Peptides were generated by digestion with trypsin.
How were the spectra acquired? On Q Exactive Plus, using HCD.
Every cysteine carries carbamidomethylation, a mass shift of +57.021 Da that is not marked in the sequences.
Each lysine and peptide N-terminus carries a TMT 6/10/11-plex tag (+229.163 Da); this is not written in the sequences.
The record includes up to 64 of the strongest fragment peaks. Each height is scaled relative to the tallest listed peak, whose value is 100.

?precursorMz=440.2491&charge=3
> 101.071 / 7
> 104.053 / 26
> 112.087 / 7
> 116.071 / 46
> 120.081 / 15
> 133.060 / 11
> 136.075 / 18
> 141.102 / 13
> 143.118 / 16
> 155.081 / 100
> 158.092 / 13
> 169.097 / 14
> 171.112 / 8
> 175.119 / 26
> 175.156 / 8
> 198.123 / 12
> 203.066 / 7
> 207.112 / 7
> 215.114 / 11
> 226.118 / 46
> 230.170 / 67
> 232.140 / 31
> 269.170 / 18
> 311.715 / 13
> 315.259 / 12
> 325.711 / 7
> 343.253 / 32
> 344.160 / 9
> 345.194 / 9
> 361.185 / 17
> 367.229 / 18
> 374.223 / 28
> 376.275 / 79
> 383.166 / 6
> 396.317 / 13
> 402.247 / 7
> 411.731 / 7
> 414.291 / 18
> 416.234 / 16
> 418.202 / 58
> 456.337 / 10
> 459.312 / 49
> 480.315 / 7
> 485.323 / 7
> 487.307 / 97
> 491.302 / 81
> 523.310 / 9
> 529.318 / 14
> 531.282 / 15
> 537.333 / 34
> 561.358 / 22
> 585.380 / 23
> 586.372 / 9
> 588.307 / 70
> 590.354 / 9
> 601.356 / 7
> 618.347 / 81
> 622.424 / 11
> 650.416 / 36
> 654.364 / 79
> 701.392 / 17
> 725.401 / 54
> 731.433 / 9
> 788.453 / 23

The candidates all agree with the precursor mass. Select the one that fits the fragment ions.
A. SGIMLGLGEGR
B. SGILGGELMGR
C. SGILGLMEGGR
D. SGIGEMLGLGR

Answer: A

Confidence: near certain
Fragment matches: 175.119 -> y1; 232.140 -> y2; 361.185 -> y3; 418.202 -> y4; 531.282 -> y5; 588.307 -> y6; 701.392 -> y7; 374.223 -> b2; 487.307 -> b3; 618.347 -> b4; 731.433 -> b5; 788.453 -> b6; 158.092 -> y1-NH3; 215.114 -> y2-NH3; 344.160 -> y3-NH3; 459.312 -> a3; 590.354 -> a4; 104.053 -> imm M; 112.087 -> imm R-NH3; 230.170 -> cleaved tag